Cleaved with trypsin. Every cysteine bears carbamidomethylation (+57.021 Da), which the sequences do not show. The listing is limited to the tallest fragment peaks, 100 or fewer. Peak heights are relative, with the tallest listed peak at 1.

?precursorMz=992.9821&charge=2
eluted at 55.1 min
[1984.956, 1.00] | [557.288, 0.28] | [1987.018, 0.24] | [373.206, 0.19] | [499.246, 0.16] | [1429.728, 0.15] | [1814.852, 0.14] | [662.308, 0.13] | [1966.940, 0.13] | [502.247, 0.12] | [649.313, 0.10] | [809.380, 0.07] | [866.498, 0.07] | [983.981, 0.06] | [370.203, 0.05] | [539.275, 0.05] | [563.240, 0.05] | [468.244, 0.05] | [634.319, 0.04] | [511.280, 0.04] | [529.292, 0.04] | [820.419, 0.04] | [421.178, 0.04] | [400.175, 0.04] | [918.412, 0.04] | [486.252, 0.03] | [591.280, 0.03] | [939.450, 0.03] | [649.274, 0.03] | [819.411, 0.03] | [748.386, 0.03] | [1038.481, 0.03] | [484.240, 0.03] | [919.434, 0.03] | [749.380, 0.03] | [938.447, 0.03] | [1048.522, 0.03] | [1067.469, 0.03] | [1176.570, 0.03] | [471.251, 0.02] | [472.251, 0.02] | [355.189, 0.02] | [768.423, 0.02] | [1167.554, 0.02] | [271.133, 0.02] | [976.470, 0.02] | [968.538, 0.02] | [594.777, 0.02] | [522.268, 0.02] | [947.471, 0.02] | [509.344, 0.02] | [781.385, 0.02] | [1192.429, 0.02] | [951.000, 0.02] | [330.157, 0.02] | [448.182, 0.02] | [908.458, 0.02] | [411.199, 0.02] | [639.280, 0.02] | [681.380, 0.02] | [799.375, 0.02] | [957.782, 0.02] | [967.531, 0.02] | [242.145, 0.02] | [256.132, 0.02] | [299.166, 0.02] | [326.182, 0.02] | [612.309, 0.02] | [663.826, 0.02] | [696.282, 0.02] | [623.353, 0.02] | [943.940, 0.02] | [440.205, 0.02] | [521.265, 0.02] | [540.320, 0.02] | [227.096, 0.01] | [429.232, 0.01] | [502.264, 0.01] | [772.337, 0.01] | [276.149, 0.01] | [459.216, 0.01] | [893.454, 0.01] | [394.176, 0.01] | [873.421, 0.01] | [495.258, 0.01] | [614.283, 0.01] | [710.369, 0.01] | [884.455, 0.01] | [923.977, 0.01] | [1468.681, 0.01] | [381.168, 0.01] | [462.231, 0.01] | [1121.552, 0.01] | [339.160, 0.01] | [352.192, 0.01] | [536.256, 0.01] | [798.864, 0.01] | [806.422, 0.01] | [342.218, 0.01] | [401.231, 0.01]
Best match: VAAGAEYFQTQAVFEPEK
Certainty: confident
Modified residues: none
Chemical formula: C91H133N21O29
Theoretical neutral mass: 1983.9578 Da
Error: -4.1 ppm
Share of listed intensity explained: 51%
Cleavages seen: 15 of 17
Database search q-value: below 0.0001
Marked peaks: 1984.956 precursor; 373.206 y3; 499.246 b6; 1814.852 y16; 662.308 b7; 502.247 y4; 649.313 y5; 809.380 b8; 983.981 precursor-H2O++; 370.203 b5; 819.411 y7; 748.386 y6; 1038.481 b10; 484.240 y4-H2O; 919.434 b9-H2O; 1048.522 y9; 1176.570 y10; 471.251 a6; 355.189 y3-H2O; 947.471 y8; 781.385 a8; 799.375 y13-H2O++; 242.145 b3; 299.166 b4; 276.149 y2; 1468.681 y12-H2O; 352.192 b5-H2O